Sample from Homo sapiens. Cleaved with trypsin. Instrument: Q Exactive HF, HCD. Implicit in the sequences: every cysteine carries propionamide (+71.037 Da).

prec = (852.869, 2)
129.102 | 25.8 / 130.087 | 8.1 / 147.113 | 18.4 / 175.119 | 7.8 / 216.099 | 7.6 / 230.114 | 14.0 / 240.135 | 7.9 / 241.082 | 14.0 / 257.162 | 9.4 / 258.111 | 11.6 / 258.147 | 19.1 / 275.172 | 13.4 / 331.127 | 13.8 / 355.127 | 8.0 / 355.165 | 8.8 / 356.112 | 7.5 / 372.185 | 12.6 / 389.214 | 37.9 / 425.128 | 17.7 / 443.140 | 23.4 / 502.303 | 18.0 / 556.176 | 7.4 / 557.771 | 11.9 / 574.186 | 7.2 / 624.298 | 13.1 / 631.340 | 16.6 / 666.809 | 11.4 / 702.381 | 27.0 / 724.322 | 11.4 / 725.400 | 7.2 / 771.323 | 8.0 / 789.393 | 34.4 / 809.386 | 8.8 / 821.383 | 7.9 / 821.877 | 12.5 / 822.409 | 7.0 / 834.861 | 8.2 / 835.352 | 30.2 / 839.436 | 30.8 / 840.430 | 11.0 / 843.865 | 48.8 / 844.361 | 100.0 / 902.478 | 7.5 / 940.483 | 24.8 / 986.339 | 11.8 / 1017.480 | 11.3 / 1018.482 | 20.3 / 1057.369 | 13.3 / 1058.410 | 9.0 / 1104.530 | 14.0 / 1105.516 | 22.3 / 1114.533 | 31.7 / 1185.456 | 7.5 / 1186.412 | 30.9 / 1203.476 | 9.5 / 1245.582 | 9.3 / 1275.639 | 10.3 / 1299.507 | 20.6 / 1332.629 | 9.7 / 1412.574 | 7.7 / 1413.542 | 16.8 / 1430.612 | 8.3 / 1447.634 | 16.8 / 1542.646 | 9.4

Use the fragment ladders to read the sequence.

Precursor at m/z 852.869 and 2+, hence neutral mass 1703.723 Da.

From the C-terminus, the y series, with water plus one proton (19.018) as its origin:
y1 147.113: +128.095 = K
y2 275.172: +128.059 = Q
y3 389.214: +114.042 = N
y4 502.303: +113.089 = L/I
y5 631.340: +129.037 = E
y6 702.381: +71.041 = A
y7 839.436: +137.055 = H
y8 940.483: +101.047 = T
y9 1114.533: +174.050 = C(+71.04)
y10 1245.582: +131.049 = M
y11 1332.629: +87.047 = S
Step from the final y ion to the whole peptide (MH+): 372.10 = a gap, not read here

So far the sequence reads [372.10]SMCTHAELNQK, with masses in place of the unread parts. Read L as L or I.

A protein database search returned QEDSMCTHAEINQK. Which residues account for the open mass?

Gap 372.10 -> QED (372.128)
Calculated mass 1703.724 Da; observed 1703.723 Da.

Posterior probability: 99%
Annotation: 129.102: y1-18, 130.087: y1-17, 147.113: y1, 230.114: a2, 241.082: b2-17, 257.162: y2-18, 258.111: b2, 258.147: y2-17, 275.172: y2, 355.127: b3-18, 356.112: b3-17, 372.185: y3-17, 389.214: y3, 443.140: b4-17, 502.303: y4, 557.771: y9^2+, 574.186: b5-17, 631.340: y5, 666.809: y11^2+, 702.381: y6, 724.322: y12^2+, 822.409: y7-17, 839.436: y7, 843.865: parent-18^2+, 844.361: parent-17^2+, 940.483: y8, 986.339: b8-17, 1057.369: b9-17, 1114.533: y9, 1186.412: b10-17, 1245.582: y10, 1299.507: b11-17, 1332.629: y11, 1412.574: b12-18, 1413.542: b12-17, 1430.612: y12-17, 1447.634: y12